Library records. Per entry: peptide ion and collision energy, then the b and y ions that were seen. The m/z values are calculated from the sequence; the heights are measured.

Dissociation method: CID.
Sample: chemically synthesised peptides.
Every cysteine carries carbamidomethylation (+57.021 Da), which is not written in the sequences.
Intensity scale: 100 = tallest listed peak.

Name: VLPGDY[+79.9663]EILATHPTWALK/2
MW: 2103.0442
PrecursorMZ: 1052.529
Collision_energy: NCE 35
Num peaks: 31
512.782 2 y9++
517.313 1 y4
569.324 1 y10++
618.361 1 y5
715.414 12 y6
743.853 1 b13++
794.376 3 b14++
811.903 3 y13++
852.473 11 y7
854.333 2 b7
869.416 3 y14++
887.416 2 b15++
897.927 16 y15++
922.935 4 b16++
946.453 100 y16++
953.520 12 y8
967.417 10 b8
979.477 6 b17++
1002.995 5 y17++
1024.557 23 y9
1080.501 5 b9
1137.641 8 y10
1151.538 3 b10
1250.726 4 y11
1252.586 3 b11
1379.768 3 y12
1389.645 6 b12
1622.798 2 y13
1794.846 1 y15
1891.899 2 y16
1957.946 2 b17

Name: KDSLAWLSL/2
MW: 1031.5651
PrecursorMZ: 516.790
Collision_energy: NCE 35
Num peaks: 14
219.134 54 y2
244.129 5 b2
331.161 1 b3
332.218 35 y3
407.727 9 b7++
444.245 15 b4
451.243 55 b8++
589.334 13 y5
701.362 51 b6
702.419 15 y6
789.451 6 y7
814.446 100 b7
901.478 31 b8
904.477 1 y8

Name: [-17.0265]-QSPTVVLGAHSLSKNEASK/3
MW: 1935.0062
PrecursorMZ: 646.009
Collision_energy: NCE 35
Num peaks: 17
397.172 6 b4
482.259 1 y9++
496.240 9 b5
550.788 6 y10++
586.307 4 y11++
595.309 9 b6
614.818 22 y12++
671.360 31 y13++
694.880 10 b14++
708.393 3 b7
720.894 100 y14++
763.394 2 y7
770.428 14 y15++
816.423 1 b16++
820.952 7 y16++
869.478 2 y17++
963.511 1 y9

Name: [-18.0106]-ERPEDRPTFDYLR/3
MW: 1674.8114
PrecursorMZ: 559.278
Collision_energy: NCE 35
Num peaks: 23
175.119 10 y1
226.137 3 y3++
268.140 42 b2
288.203 2 y2
365.193 3 b3
383.186 37 b6++
451.266 89 y3
456.235 5 y7++
482.236 2 b8++
494.236 37 b4
534.285 62 y8++
566.293 9 y4
591.799 49 y9++
609.263 56 b5
613.283 100 b10++
656.320 13 y10++
694.815 45 b11++
704.846 94 y11++
713.362 14 y5
751.357 45 b12++
765.364 2 b6
814.409 5 y6
911.462 35 y7

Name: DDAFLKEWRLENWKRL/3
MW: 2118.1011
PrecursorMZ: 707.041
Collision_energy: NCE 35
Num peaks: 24
231.061 6 b2
288.203 1 y2
302.098 14 b3
358.714 1 y5++
416.298 1 y3
449.167 7 b4
557.828 17 y8++
562.251 6 b5
581.288 6 b9++
602.377 4 y4
650.867 70 y9++
690.346 6 b6
715.389 24 y10++
716.420 11 y5
759.373 1 b12++
779.436 100 y11++
819.388 17 b7
835.978 88 y12++
845.463 4 y6
909.512 42 y13++
916.460 4 b14++
945.031 19 y14++
958.547 7 y7
994.510 2 b15++

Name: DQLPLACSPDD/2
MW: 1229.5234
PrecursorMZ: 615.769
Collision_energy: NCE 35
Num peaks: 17
244.093 27 b2
249.072 2 y2
346.124 20 y3
357.177 40 b3
433.157 93 y4
454.230 2 b4
567.314 49 b5
593.187 68 y5
638.351 61 b6
664.224 56 y6
777.308 3 y7
798.381 100 b7
874.361 98 y8
885.413 21 b8
982.466 2 b9
987.445 1 y9
1097.493 4 b10

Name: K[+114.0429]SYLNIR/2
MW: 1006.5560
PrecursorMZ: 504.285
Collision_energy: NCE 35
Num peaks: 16
175.119 13 y1
258.169 1 y4++
288.203 22 y2
330.177 21 b2
339.700 1 y5++
360.687 1 b5++
383.216 1 y6++
402.246 42 y3
417.229 4 b6++
493.241 28 b3
515.330 58 y4
606.325 22 b4
678.393 100 y5
720.367 9 b5
765.425 37 y6
833.452 15 b6

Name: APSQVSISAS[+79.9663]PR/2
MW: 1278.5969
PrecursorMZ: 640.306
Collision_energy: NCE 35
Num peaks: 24
256.129 5 b3
272.172 77 y2
355.665 3 y6++
384.188 25 b4
399.181 3 y7++
439.170 27 y3
448.716 9 y8++
483.256 48 b5
510.207 20 y4
512.745 13 y9++
556.261 19 y10++
570.288 10 b6
597.239 77 y5
604.787 33 y11++
683.372 21 b7
710.323 26 y6
770.404 10 b8
797.355 100 y7
841.441 7 b9
896.424 38 y8
1008.440 7 b10
1024.482 3 y9
1105.493 5 b11
1111.514 16 y10

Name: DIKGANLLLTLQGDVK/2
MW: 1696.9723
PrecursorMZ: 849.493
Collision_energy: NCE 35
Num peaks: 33
246.181 4 y2
361.208 2 y3
413.245 2 b8++
414.235 2 b4
418.230 11 y4
469.787 3 b9++
485.272 4 b5
493.798 3 y9++
546.288 15 y5
599.315 11 b6
607.361 3 y11++
642.880 3 y12++
659.372 21 y6
669.393 2 b13++
671.390 1 y13++
712.399 21 b7
726.906 9 b14++
735.438 100 y14++
760.420 62 y7
776.441 2 b15++
791.980 34 y15++
825.483 31 b8
873.504 56 y8
938.567 34 b9
986.588 51 y9
1039.615 14 b10
1099.672 40 y10
1152.699 15 b11
1280.757 11 b12
1337.779 5 b13
1452.806 9 b14
1469.869 2 y14
1551.874 6 b15

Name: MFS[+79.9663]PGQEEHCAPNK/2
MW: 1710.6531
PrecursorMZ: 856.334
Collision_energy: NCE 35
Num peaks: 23
279.116 2 b2
358.208 14 y3
429.246 5 y4
446.115 10 b3
556.743 5 y9++
585.254 5 y10++
589.276 7 y5
600.189 2 b5
633.780 100 y11++
642.215 1 b10++
717.279 18 y12++
726.335 10 y6
728.247 2 b6
783.281 4 b13++
790.814 3 y13++
984.420 9 y8
986.333 2 b8
1112.479 4 y9
1123.391 4 b9
1169.500 1 y10
1266.553 31 y11
1283.422 2 b10
1354.459 10 b11

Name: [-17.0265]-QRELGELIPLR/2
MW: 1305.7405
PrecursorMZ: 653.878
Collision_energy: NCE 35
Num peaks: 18
268.140 21 b2
284.148 10 b5++
288.203 1 y2
385.256 76 y3
397.183 12 b3
498.340 24 y4
510.267 4 b4
567.289 7 b5
611.424 65 y5
696.331 50 b6
740.466 10 y6
797.488 42 y7
809.415 35 b7
910.572 29 y8
922.499 100 b8
1019.552 2 b9
1039.615 42 y9
1132.636 42 b10